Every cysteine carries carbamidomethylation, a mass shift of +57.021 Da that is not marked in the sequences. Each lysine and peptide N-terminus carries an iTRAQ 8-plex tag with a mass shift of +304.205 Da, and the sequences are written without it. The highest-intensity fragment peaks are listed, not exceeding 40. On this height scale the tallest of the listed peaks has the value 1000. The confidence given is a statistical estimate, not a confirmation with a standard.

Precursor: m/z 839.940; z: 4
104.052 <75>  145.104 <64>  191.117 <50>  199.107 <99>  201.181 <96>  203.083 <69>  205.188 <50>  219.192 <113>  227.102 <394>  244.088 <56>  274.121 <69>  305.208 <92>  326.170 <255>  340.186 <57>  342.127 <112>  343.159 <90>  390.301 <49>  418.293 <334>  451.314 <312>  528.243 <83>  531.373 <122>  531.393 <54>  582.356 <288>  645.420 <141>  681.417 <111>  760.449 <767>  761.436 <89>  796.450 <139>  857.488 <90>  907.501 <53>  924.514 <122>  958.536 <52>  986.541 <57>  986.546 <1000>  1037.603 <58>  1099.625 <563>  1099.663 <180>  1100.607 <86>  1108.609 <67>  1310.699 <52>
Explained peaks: 104.052 -> immonium M, 199.107 -> internal PE-28, 203.083 -> internal MA, 227.102 -> internal PE, 274.121 -> internal MAA, 326.170 -> internal PEV, 340.186 -> internal PEL, 342.127 -> internal DPE, 343.159 -> internal LND, 390.301 -> a1, 418.293 -> b1, 451.314 -> y1, 528.243 -> internal PEVMA, 531.373 -> b2, 582.356 -> y2, 645.420 -> b3, 681.417 -> y3, 760.449 -> b4, 796.450 -> y4, 857.488 -> b5, 907.501 -> y5-17, 924.514 -> y5, 986.546 -> b6, 1037.603 -> y6, 1099.625 -> b7, 1108.609 -> y7, 1310.699 -> y9
Proposed peptide: ILNDPELMAAFSDPEVMAALQDVMK, very high
Molecular formula: C134[13C]14H242N34[15N]2O45S3
Bond coverage: 15 of 24
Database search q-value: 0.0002
Order not fixed by the main ion series: M8-V16, M17-A18

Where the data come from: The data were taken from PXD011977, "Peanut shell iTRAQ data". The sample comes from Arachis hypogaea. Peptides were produced with trypsin as the protease. Source instrument: TripleTOF 5600.